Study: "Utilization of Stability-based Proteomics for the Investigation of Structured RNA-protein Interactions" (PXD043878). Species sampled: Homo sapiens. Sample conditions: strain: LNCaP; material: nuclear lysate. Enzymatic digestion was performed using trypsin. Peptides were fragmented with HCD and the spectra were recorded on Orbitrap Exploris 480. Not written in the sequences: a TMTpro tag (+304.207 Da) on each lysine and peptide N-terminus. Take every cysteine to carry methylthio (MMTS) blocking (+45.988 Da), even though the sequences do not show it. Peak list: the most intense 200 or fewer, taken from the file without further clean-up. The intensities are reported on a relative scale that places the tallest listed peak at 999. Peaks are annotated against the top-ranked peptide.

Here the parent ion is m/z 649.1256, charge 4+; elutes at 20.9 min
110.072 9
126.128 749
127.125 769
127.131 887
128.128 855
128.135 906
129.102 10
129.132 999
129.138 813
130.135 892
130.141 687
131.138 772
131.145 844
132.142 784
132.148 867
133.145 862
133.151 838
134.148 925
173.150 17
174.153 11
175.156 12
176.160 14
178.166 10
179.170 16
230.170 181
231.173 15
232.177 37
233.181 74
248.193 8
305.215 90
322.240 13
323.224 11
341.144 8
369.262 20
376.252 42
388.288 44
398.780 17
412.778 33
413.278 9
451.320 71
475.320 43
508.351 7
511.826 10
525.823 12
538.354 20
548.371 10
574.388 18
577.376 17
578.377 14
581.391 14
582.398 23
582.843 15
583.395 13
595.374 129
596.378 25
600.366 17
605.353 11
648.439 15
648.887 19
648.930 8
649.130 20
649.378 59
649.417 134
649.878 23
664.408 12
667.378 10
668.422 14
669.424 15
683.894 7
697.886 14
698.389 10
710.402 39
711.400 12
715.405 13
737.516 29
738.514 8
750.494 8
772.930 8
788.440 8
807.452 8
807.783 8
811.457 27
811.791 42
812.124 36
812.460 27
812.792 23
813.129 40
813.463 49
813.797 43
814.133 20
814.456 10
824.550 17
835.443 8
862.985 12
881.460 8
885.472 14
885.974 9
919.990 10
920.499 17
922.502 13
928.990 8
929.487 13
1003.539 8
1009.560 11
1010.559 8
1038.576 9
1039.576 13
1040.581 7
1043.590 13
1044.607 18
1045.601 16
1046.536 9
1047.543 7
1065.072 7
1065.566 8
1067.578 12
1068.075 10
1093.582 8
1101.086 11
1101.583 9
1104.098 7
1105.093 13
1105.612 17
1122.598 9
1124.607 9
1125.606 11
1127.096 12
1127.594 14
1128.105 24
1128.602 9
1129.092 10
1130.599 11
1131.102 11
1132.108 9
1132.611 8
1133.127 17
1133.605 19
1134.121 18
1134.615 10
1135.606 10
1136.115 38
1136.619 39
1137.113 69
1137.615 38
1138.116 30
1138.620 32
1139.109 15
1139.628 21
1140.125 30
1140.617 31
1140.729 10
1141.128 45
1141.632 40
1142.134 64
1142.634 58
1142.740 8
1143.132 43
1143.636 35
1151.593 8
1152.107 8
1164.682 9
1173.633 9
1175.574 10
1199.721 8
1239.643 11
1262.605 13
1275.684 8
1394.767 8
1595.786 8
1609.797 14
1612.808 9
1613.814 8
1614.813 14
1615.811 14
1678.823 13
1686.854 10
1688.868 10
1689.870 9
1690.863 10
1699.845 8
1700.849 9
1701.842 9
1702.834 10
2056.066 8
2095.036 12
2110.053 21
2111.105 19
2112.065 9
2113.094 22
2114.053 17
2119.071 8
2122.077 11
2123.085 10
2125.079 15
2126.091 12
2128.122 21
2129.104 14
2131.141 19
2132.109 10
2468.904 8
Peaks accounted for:
* 451.320 = y1
* 538.354 = y2
* 595.374 = y3
* 710.402 = y4
* 1199.721 = y6
* 600.366 = y6^2+
* 715.405 = y8^2+
* 885.472 = y11^2+
* 928.990 = y12^2+
* 737.516 = b1
* 369.262 = b1^2+
* 824.550 = b2
* 412.778 = b2^2+
* 525.823 = b4^2+
* 1164.682 = b5
* 582.843 = b5^2+
* 1394.767 = b7
* 697.886 = b7^2+
* 919.990 = y12-H2O^2+
* 649.130 = p^4+
* 341.144 = internal-PEN
* 305.215 = cleaved tag
* 126.128 = reporter ion
* 127.125 = reporter ion
* 127.131 = reporter ion
* 128.128 = reporter ion
* 128.135 = reporter ion
* 129.132 = reporter ion
* 129.138 = reporter ion
* 130.135 = reporter ion
* 130.141 = reporter ion
* 131.138 = reporter ion
* 131.145 = reporter ion
* 132.142 = reporter ion
* 132.148 = reporter ion
* 133.145 = reporter ion
* 133.151 = reporter ion
* 134.148 = reporter ion
* 413.278 = b2^2+ iso1
* 596.378 = y3 iso1
* 649.378 = p^4+ iso1
* 698.389 = b7^2+ iso1
* 711.400 = y4 iso1
* 738.514 = b1 iso1
* 885.974 = y11^2+ iso1
* 920.499 = y12-H2O^2+ iso1
* 929.487 = y12^2+ iso1
Peptide call: KSPENTEGKDGSK
Match confidence: 99%
Formula: C87[13C]28H193N21[15N]8O36
Calculated monoisotopic mass: 2592.4865 Da
Matched intensity: 83%
Cleavages seen: 9 of 12
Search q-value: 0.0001
From protein: High mobility group nucleosome-binding domain-containing protein 3 (HMGN3, Q15651)